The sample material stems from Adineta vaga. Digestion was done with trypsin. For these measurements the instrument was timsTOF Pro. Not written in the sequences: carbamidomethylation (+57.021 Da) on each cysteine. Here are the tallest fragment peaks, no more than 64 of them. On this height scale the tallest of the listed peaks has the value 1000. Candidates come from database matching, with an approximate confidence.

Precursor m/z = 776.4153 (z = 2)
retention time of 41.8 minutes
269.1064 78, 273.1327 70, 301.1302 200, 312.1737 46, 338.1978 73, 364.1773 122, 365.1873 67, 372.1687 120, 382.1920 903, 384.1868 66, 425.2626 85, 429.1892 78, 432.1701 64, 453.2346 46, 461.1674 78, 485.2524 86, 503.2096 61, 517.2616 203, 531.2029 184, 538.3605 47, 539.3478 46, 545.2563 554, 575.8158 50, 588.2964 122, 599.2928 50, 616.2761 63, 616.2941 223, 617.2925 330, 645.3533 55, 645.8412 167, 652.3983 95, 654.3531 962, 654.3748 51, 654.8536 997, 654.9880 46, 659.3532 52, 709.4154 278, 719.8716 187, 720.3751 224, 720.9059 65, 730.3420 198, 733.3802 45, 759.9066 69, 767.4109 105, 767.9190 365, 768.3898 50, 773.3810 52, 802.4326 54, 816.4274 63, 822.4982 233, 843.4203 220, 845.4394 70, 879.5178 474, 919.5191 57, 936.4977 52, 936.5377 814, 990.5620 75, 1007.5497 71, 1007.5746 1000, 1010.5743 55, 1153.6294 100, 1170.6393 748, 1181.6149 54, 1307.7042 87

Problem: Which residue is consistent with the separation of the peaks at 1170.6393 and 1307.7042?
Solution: gap=137.0649; residue=histidine (H); residue mass=137.0589

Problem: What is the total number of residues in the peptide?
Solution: Number of residues: 14.

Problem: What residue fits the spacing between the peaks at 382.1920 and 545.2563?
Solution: The gap amounts to 163.0643; the matching residue is tyrosine (Y) at residue mass 163.0633.

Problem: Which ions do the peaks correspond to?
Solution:
* 312.1737 = y2+ +HR
* 425.2626 = y3+ +L
* 652.3983 = y5+ +NI
* 709.4154 = y6+ +G
* 822.4982 = y7+ +I
* 879.5178 = y8+ +G
* 936.5377 = y9+ +G
* 1007.5746 = y10+ +A
* 1170.6393 = y11+ +Y
* 1307.7042 = y12+ +H
* 654.3531 = y12++
* 719.8716 = y13++ +M
* 382.1920 = b3+ +LMH
* 545.2563 = b4+ +Y
* 616.2941 = b5+ +A
* 730.3420 = b7+ +GG
* 843.4203 = b8+ +I
* 919.5191 = y9-NH3+
* 990.5620 = y10-NH3+
* 1153.6294 = y11-NH3+
* 645.8412 = y12-NH3++
* 364.1773 = b3-H2O+
* 517.2616 = a4+
* 588.2964 = a5+
* 767.4109 = precursor-H2O++
* 269.1064 = internal MH
* 273.1327 = internal HY-CO
* 301.1302 = internal HY
* 372.1687 = internal HYA
* 429.1892 = internal HYAG
* 432.1701 = internal MHY
* 503.2096 = internal MHYA
* 654.8536 = y12++ isotope
* 720.3751 = y13++ isotope

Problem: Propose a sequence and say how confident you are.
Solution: {"LMHYAGGIGNILHR": "very strong, 99%"}